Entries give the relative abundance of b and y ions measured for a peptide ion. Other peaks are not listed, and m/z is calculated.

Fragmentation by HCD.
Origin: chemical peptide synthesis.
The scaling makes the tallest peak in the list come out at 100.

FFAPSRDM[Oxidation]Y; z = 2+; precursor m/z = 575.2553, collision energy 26
182.081 2 y1
295.144 65 b2
366.181 19 b3
392.668 31 y6++
428.187 23 y7++
484.718 1 b8++
501.721 1 y8++
687.277 6 y5
784.329 100 y6
855.367 82 y7
968.429 1 b8
1002.435 8 y8

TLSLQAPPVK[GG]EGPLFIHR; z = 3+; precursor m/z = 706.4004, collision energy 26
175.119 3 y1
215.139 19 b2
302.171 8 b3
312.178 2 y2
391.737 3 y6++
420.248 2 y7++
425.262 2 y3
543.314 3 b5
572.330 2 y4
605.838 4 y9++
614.351 6 b6
703.899 5 y11++
752.425 100 y12++
782.467 5 y6
787.944 41 y13++
839.489 6 y7
851.973 15 y14++
907.525 2 b9
908.515 11 y15++
952.031 46 y16++
968.531 5 y8
1210.669 2 y9
1406.790 2 y11
1503.843 4 y12

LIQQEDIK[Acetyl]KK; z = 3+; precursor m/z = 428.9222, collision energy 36
147.113 39 y1
227.175 17 b2
275.208 66 y2
279.702 11 y4++
337.216 10 y5++
355.234 3 b3
401.737 6 y6++
445.313 100 y3
465.766 3 y7++
529.796 2 y8++
558.397 50 y4
586.338 2 y9++
673.424 36 y5
802.467 38 y6
930.525 14 y7

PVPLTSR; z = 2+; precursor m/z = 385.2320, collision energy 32
175.119 7 y1
197.128 12 b2
262.151 2 y2
287.171 19 y5++
363.199 18 y3
476.283 17 y4
573.336 100 y5
672.404 3 y6

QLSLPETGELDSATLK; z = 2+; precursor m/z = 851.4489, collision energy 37
147.113 23 y1
242.150 100 b2
260.197 17 y2
329.182 78 b3
361.245 23 y3
432.282 16 y4
442.266 3 b4
519.314 58 y5
630.820 13 y12++
634.341 27 y6
747.425 23 y7
876.467 6 y8
933.489 23 y9
1034.536 36 y10
1163.579 16 y11
1260.632 90 y12
1373.716 5 y13
1460.748 9 y14

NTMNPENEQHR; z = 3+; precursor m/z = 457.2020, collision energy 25
175.119 4 y1
216.098 18 b2
312.178 4 y2
342.165 4 y5++
347.138 3 b3
440.236 8 y3
455.212 100 y7++
461.181 2 b4
512.234 53 y8++
577.754 42 y9++
628.278 11 y10++
683.322 18 y5
812.365 5 y6
909.417 21 y7
1023.460 2 y8

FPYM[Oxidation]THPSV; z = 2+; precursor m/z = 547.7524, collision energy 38
118.086 5 y1
205.118 31 y2
245.128 20 b2
302.171 100 y3
344.160 8 y6++
439.230 13 y4
474.218 18 y8++
540.278 13 y5
555.227 5 b4
687.313 22 y6
793.334 4 b6
850.376 31 y7
947.429 7 y8

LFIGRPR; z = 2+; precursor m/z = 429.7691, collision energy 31
175.119 35 y1
243.151 7 y4++
261.160 73 b2
272.172 33 y2
299.693 39 y5++
373.227 100 y6++
374.244 2 b3
428.273 2 y3
485.294 51 y4
587.366 12 b5
598.378 83 y5
684.419 6 b6
745.447 32 y6

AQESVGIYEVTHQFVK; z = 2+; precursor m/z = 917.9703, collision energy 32
147.113 25 y1
200.103 100 b2
246.181 9 y2
329.146 41 b3
393.250 12 y3
416.178 10 b4
521.308 16 y4
572.267 10 b6
632.340 6 y10++
658.367 29 y5
759.415 39 y6
818.422 20 y14++
858.483 23 y7
987.526 31 y8
1076.526 10 b10
1150.589 80 y9
1263.673 16 y10
1320.695 96 y11
1419.763 14 y12
1442.691 7 b13
1506.795 11 y13
1635.838 13 y14